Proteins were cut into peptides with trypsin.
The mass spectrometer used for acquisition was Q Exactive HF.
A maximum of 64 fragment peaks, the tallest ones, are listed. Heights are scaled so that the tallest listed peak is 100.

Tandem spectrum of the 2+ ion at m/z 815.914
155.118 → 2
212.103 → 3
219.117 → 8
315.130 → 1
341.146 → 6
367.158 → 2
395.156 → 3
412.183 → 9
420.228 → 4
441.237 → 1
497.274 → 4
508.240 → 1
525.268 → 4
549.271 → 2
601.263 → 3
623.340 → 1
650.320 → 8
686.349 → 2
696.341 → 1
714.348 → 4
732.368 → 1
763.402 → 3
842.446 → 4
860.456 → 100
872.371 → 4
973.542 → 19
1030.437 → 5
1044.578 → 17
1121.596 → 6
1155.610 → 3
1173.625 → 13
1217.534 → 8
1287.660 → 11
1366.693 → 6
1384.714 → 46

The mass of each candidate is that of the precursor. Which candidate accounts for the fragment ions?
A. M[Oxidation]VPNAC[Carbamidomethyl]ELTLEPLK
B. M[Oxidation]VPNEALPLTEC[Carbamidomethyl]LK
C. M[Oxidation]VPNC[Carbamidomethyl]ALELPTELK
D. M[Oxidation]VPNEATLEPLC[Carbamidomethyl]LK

Final answer: B, M[Oxidation]VPNEALPLTEC[Carbamidomethyl]LK.

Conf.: 0.99
Ion assignments: y3 (420.228), y4 (549.271), y5 (650.320), y6 (763.402), y7 (860.456), y8 (973.542), y9 (1044.578), y10 (1173.625), y11 (1287.660), y12 (1384.714), y7-H2O (842.446), y10-H2O (1155.610), y12-H2O (1366.693), a2 (219.117), internal PN (212.103), internal NEA (315.130), internal PNE (341.146), internal PNEA (412.183), internal PLTE (441.237), internal PNEAL (525.268), internal PLTEC[Carbamidomethyl] (601.263), internal PLTEC[Carbamidomethyl]L (714.348)